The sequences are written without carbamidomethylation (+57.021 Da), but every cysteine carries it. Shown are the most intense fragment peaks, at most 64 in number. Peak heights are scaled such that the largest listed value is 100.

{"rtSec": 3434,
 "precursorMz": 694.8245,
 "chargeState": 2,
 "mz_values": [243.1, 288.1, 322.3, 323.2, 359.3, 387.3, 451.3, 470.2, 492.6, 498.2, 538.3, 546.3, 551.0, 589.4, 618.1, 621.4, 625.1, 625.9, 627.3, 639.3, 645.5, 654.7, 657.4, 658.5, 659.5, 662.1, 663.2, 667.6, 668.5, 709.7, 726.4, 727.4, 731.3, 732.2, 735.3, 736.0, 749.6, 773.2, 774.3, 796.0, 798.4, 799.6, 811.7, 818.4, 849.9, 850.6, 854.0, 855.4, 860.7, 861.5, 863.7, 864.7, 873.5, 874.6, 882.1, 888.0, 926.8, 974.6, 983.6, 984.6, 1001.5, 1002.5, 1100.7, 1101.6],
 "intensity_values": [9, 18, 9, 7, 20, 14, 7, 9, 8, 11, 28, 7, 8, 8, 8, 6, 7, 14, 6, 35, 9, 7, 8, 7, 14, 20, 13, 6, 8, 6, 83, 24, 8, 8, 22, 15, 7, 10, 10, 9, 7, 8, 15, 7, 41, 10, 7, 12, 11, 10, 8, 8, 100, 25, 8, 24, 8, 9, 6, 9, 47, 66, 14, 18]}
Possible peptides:
#1 VGMVQ(deam)FSTSEFR, 0.65
#2 VGMVQFSTSEFR as its M+1 isotope, 0.30
Either deamidation, or the instrument picked a heavier isotope.
Assignments, taking the likeliest candidate: 873.5 is y7, 726.4 is y6, 1002.5 is y8, 639.3 is y5, 538.3 is y4, 874.6 is y7 13C, 727.4 is y6 13C, 359.3 is a4, 288.1 is b3, 1101.6 is y9, 387.3 is b4, 855.4 is y7-H2O, 498.2 is b5-H2O, 645.5 is y11²⁺ or b6-H2O, 322.3 is y2, 451.3 is y3, 621.4 is y5-H2O

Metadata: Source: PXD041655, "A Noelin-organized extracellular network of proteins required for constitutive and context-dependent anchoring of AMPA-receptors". The study's record names Mus musculus and Rattus norvegicus. Sample details: method: Orbitrap Elite, nanoLC-MS/MS, CID top-10, positive; genotype: wild type; treatment: affinity purification with anti-GluA1-4 antibody mix. The proteins had been digested by trypsin. Fragmentation | CID. Low-resolution MS/MS; allow 0.5 m/z on fragment masses.